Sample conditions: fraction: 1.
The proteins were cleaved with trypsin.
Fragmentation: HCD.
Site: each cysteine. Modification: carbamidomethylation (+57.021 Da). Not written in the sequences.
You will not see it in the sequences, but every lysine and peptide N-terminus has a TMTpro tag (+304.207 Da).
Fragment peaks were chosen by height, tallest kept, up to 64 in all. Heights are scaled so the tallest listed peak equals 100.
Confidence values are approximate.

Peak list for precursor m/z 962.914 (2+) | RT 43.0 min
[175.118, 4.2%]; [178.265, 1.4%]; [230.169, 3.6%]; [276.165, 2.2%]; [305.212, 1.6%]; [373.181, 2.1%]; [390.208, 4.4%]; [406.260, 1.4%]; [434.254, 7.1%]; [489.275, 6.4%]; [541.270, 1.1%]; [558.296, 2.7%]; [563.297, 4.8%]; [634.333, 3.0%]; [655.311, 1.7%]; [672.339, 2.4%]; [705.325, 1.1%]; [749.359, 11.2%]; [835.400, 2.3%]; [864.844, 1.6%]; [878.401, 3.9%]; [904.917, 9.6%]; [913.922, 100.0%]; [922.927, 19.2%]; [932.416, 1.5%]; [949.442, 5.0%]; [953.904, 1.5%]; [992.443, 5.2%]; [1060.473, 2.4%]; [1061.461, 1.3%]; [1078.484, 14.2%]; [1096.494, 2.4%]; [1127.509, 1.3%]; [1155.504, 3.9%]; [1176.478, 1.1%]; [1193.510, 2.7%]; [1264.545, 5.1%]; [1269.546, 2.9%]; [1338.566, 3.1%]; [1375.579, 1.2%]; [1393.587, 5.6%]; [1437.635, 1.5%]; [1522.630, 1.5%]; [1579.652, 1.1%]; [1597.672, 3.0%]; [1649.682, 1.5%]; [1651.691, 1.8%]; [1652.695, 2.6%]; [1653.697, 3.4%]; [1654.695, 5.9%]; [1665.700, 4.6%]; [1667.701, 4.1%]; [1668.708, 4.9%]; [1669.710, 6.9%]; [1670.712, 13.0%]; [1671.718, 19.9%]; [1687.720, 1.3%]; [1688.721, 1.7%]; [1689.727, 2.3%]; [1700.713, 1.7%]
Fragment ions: y1 +R = 175.118, y2 +T = 276.165, y3 +N = 390.208, y4 +V = 489.275, b1 +E = 434.254, b2 +E = 563.297, b3 +A = 634.333, b4 +D = 749.359, b5 +E = 878.401, b6 +N = 992.443, b7 +Y = 1155.504, b8 +N = 1269.546, y3-NH3 = 373.181, y5-H3PO4 = 558.296, y6-H3PO4 = 672.339, y7-H3PO4 = 835.400, y8-H3PO4 = 949.442, y9-H3PO4 = 1078.484, y10-H3PO4 = 1193.510, y11-H3PO4 = 1264.545, y12-H3PO4 = 1393.587, b9-H3PO4 = 1338.566, b10-H3PO4 = 1437.635, a1 = 406.260, a7 = 1127.509, p-H3PO4++ = 913.922, p-H2O++ = 953.904, whole tag = 305.212
Candidates:
1) EEADENYNS[Phospho]VNTR (prob. 99%)
PTMs: phosphorylation on S9; Formula: C69[13C]7H119N20[15N]2O34P; Monoisotopic mass: 1923.8172 Da; Intensity explained: 62%; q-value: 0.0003; Measured neutral mass: 1923.813 Da